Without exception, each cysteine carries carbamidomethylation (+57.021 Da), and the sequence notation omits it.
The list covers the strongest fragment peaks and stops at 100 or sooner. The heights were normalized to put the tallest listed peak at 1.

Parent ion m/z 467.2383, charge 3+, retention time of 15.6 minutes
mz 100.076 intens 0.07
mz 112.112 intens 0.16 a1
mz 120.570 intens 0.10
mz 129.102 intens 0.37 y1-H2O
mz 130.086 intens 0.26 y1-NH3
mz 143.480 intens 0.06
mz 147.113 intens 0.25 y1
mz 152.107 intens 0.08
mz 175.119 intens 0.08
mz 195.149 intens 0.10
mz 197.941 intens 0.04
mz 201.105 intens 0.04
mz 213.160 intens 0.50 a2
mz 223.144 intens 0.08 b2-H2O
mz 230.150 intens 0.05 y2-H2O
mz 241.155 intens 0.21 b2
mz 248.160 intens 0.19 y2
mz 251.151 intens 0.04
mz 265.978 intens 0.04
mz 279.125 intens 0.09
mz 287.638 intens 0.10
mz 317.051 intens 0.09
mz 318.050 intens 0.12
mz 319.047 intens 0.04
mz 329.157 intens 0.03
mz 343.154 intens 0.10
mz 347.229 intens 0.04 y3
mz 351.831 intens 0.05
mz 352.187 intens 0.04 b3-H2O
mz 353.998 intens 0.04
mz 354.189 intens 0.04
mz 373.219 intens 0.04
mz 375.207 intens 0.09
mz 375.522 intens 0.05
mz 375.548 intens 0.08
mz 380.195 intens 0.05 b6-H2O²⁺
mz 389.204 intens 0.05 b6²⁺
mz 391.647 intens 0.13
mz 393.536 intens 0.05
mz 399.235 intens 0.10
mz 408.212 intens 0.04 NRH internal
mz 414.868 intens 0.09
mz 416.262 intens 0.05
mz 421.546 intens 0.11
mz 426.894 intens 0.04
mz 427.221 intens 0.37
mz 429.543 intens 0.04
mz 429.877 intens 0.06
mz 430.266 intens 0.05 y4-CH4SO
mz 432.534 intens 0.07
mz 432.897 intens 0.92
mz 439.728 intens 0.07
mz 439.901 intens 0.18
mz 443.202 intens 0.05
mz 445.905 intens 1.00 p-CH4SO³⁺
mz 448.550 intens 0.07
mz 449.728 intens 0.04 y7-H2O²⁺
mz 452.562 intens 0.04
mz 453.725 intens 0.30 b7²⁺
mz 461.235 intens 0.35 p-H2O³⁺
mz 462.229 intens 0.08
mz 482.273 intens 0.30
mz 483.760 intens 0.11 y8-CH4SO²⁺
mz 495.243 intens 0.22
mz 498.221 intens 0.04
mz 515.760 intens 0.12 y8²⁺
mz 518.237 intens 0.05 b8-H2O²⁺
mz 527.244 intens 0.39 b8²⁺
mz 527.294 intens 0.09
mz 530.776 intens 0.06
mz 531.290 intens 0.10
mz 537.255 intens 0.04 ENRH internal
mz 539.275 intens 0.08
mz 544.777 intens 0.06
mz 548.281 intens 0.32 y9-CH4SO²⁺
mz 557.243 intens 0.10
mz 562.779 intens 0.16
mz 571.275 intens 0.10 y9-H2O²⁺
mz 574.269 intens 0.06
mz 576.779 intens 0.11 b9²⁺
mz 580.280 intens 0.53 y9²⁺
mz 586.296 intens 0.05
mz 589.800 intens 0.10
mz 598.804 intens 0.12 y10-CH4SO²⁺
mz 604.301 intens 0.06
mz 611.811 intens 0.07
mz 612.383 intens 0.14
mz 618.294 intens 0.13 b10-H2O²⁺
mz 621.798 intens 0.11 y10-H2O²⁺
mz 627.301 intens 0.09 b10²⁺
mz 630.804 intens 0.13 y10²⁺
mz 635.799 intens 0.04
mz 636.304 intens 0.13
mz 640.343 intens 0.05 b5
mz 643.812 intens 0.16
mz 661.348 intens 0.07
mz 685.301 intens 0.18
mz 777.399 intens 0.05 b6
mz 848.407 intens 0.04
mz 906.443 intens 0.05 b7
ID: (+26.02)-LTENRHEM(+15.99)VTK
Probability correct: 0.85
Other possibilities: none
Modifications: an acetaldehyde adduct on the N-terminus and oxidation on M8; Precursor mass error: +0.4 ppm; Matched intensity: 50%; Backbone bonds with an ion: 9 of 10; Species: Caenorhabditis elegans; Precursor neutral mass: 1398.693 Da; Order not shown by the fragments: N4-R5

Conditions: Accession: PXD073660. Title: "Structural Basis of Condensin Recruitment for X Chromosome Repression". Species sampled: Caenorhabditis elegans. The protein sample was treated with trypsin for digestion. The measurements were made on Orbitrap Ascend.